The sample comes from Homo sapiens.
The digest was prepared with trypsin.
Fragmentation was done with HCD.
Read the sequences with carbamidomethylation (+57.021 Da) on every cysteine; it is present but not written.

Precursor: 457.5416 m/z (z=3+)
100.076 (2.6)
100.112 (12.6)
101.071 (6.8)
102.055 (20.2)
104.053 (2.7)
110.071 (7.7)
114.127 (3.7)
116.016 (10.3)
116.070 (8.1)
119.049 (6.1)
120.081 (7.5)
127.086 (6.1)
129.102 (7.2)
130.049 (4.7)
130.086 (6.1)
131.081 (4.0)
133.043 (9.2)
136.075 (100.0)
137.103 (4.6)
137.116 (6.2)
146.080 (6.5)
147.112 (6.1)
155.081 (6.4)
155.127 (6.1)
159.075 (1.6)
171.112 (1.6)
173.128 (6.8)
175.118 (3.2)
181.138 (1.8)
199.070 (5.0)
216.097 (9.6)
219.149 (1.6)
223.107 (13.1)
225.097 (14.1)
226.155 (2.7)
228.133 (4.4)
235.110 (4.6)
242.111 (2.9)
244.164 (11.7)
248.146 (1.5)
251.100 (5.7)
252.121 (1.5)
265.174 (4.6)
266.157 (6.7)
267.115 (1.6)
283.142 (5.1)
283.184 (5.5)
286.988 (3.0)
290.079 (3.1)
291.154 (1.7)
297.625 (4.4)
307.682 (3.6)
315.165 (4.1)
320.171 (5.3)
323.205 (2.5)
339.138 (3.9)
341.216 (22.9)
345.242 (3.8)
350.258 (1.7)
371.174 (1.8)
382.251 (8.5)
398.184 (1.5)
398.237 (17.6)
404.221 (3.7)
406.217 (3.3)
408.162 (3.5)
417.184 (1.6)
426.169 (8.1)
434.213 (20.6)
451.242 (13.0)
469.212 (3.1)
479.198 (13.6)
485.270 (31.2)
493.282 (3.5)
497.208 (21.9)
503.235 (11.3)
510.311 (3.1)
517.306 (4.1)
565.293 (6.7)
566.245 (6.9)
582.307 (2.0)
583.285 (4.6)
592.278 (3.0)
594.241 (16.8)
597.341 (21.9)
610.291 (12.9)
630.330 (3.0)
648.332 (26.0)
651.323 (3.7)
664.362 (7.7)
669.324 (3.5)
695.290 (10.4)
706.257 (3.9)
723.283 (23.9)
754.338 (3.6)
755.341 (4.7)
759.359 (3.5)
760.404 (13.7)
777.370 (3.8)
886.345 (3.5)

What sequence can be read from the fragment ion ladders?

The neutral mass calculated from the precursor m/z 457.5416 and charge 3+ is 1369.603 Da.

y series, read from the C-terminus, starting from water plus a proton (19.018):
y1 147.112: +128.094 = K
y2 244.164: +97.052 = P
y3 341.216: +97.052 = P
y4 398.237: +57.021 = G
y5 485.270: +87.033 = S
y6 648.332: +163.062 = Y
y7 777.370: +129.038 = E
Beyond the last y ion, up to the whole peptide (MH+): 593.24 = an open gap

Take a proton (1.007) as the start and read the b series from the N-terminus:
b2 320.171: +319.164 = a gap consistent with R + Y
b3 434.213: +114.042 = N
b4 594.241: +160.028 = C(+57.02)
b5 723.283: +129.042 = E
b6 886.345: +163.062 = Y

From these steps alone: [gap 319.164]NCEYSGPPK.

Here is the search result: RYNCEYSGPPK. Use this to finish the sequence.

- RY: calculated 319.164, observed 319.164
The whole peptide comes to 1369.608 Da, against 1369.603 measured.

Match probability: 99%
Annotated peaks: 147.112: y1, 244.164: y2, 341.216: y3, 171.112: y3²⁺, 398.237: y4, 485.270: y5, 648.332: y6, 777.370: y7, 320.171: b2, 434.213: b3, 594.241: b4, 297.625: b4²⁺, 723.283: b5, 886.345: b6, 129.102: y1-H2O, 130.086: y1-NH3, 226.155: y2-H2O, 323.205: y3-H2O, 759.359: y7-H2O, 417.184: b3-NH3, 706.257: b5-NH3, 406.217: a3, 566.245: a4, 695.290: a5, 242.111: int SGP, 102.055: Imm-E, 133.043: Imm-C(cam), 136.075: Imm-Y